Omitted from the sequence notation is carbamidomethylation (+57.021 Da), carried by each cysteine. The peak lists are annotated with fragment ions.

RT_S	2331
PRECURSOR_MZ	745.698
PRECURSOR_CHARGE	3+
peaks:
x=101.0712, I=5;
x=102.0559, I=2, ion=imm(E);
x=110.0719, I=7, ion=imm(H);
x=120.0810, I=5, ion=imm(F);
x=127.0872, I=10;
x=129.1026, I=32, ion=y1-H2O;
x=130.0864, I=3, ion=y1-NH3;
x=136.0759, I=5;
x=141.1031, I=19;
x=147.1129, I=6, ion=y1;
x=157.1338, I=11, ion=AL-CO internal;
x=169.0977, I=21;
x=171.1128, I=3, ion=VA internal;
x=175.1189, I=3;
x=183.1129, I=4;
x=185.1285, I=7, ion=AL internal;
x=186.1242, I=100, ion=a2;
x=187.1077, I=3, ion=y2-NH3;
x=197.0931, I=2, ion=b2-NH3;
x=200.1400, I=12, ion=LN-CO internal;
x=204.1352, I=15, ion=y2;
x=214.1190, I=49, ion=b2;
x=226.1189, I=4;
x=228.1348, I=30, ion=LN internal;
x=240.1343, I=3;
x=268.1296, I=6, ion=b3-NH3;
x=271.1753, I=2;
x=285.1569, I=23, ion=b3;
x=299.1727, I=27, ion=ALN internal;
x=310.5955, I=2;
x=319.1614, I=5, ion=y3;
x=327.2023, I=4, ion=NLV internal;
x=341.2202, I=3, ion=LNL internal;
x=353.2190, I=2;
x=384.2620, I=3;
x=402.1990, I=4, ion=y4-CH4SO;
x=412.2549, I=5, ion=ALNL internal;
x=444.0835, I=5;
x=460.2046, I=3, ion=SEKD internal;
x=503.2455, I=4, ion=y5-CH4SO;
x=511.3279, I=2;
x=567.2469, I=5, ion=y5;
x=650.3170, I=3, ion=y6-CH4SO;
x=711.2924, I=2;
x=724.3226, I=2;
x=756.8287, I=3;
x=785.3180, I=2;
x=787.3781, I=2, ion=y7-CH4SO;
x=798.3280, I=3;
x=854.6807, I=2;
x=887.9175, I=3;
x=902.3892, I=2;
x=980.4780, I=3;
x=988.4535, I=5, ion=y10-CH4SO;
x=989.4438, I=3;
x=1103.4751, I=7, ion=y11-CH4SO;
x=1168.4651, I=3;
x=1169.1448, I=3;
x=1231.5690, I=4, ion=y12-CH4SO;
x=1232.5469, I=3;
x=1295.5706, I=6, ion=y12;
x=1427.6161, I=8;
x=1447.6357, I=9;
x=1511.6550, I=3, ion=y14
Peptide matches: {"NVALNLVSEKDSGGHFTM(ox)DGK": 0.90}
Modifications: oxidation on M18
Share of listed intensity explained: 75%
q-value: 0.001
Source protein: Major surface protein (HMPREF9195_00983, A0AA87NTL4)
Position in protein: 91-111
Measured neutral mass: 2234.072 Da

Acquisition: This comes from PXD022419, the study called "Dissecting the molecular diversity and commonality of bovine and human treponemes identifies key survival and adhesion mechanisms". Conditions of this sample: material: cell pellet. Proteolysis was carried out with trypsin. Data acquired on Q Exactive.